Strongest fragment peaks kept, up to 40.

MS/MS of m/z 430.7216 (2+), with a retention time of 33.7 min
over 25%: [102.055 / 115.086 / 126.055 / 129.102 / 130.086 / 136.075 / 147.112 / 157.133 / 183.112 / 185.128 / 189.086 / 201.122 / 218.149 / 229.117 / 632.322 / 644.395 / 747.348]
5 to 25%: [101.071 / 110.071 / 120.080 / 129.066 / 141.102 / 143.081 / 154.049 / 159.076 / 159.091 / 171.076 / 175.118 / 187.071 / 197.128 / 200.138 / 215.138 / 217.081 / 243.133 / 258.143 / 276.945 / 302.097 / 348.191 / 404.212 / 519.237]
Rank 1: IDLDADAK
Confidence in the match: 99%
Calculated monoisotopic mass: 859.4287 Da
Precursor error: -0.1 ppm
Share of listed intensity explained: 48%
Protein: BMA-GLOD-4 (Bma-glod-4, A0A0K0J536)
Location: 265-272
Species: Brugia malayi
Precursor neutral mass: 859.429 Da
Stretches of unproven order: A5-D6
Fragment assignments:
- 129.102: y1-H2O
- 130.086: y1-NH3
- 147.112: y1
- 200.138: y2-H2O
- 201.122: a2
- 218.149: y2
- 229.117: b2
- 302.097: int DAD
- 404.212: y4
- 519.237: y5
- 632.322: y6
- 747.348: y7

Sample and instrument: Source species: Brugia malayi. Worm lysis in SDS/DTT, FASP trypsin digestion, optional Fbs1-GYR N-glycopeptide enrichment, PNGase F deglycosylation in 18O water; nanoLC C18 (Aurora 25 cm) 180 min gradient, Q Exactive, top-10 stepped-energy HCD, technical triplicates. Recorded for this sample: material: microfilariae; time: microfilariae; treatment: PNGase F deglycosylation in 18O water; extract: total tryptic peptides (no enrichment). The proteins had been digested by trypsin. Setup: Q Exactive, HCD.